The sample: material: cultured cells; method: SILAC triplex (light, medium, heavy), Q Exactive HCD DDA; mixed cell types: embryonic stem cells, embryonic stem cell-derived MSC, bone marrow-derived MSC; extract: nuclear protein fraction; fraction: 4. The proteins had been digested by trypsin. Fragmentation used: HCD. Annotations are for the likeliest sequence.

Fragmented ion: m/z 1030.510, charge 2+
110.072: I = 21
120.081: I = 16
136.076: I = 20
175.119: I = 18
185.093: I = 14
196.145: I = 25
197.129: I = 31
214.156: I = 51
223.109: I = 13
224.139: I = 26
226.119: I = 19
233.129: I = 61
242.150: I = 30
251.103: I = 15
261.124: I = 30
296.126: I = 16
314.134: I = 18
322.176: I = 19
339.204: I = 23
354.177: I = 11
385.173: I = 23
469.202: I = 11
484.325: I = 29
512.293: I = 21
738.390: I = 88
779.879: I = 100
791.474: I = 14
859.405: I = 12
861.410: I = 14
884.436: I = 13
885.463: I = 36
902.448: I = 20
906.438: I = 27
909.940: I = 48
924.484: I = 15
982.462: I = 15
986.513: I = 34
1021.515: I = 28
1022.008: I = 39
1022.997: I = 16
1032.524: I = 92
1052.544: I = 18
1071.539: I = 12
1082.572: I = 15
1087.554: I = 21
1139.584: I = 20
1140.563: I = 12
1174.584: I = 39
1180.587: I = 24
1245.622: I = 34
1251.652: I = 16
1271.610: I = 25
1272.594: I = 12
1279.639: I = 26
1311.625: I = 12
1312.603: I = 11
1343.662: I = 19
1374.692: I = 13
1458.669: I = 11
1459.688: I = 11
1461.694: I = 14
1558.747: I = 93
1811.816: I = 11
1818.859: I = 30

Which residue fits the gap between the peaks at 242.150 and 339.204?
Observed 97.054, residue mass 97.053, matched to proline (P).

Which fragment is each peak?
y1 at 175.12, y4 at 512.29, y6 at 738.39, y7 at 885.46, y8 at 986.51, y9 at 1087.55, y10 at 1174.58, y11 at 1245.62, y13 at 1461.69, y14 at 1558.75, y14^2 at 779.88, y15^2 at 861.41, y16 at 1818.86, y16^2 at 909.94, b2 at 242.15, b3 at 339.20, b2-H2O at 224.14, b3-NH3 at 322.18, a2 at 214.16, precursor-H2O^2 at 1021.52, precursor-NH3^2 at 1022.01, int(PS) at 185.09, int(PY-CO) at 233.13, int(PY) at 261.12, int(PSE-H2O) at 296.13, int(PSE) at 314.13, int(PSEA) at 385.17, immonium H at 110.07, immonium F at 120.08, immonium Y at 136.08

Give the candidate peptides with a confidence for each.
QLPYPSEASTTFPESHLR
Est. probability: 0.99

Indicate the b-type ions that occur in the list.
b2 and b3.

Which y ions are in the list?
y1, y4, y6, y7, y8, y9, y10, y11, y13, y14, y15 and y16.

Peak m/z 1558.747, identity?
Ion: y14. m/z: 1558.747. Corresponds to the last 14 residues (PSEASTTFPESHLR), charge 1+.

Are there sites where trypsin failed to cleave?
It has none.